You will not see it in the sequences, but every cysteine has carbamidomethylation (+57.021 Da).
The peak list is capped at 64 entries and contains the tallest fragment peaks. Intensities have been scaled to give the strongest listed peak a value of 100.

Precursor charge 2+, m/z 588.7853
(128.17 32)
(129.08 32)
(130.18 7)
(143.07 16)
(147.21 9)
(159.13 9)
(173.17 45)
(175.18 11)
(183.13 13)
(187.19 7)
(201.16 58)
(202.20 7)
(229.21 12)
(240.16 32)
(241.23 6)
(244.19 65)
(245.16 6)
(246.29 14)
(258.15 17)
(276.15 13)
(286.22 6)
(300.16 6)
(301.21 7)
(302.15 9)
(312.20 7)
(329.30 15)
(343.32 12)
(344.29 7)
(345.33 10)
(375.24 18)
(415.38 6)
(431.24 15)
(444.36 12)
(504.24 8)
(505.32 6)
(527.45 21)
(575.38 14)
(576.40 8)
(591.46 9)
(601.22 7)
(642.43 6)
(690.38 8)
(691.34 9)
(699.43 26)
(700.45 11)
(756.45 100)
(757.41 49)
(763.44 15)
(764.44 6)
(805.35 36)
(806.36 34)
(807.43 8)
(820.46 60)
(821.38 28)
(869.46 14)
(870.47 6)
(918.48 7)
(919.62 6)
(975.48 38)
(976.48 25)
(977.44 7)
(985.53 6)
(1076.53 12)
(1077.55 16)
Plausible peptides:
1. GADLGGDM(+15.99)VVAR, 0.99
Formula: C47H81N15O18S
Error: -3.8 ppm
Order not shown by the fragments: G1-D3, G6-D7
Ion assignments: 175.18 = y1, 229.21 = y2-NH3, 244.19 = b3, 246.29 = y2, 329.30 = a4, 345.33 = y3, 444.36 = y4, 591.46 = y5, 763.44 = y7, 764.44 = y7 M+1, 820.46 = y8, 821.38 = y8 M+1, 985.53 = b11-NH3

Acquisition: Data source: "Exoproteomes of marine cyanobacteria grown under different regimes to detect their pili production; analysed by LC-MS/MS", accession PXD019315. Species of origin: Synechococcus sp. Recorded for this sample: strain: WH7803; genotype: wild type; medium: ASW medium. Proteins were proteolysed with trypsin. The measurements used Orbitrap Fusion as the mass spectrometer and HCD for fragmentation. Fragment masses are of low resolution, good to about 0.5 m/z.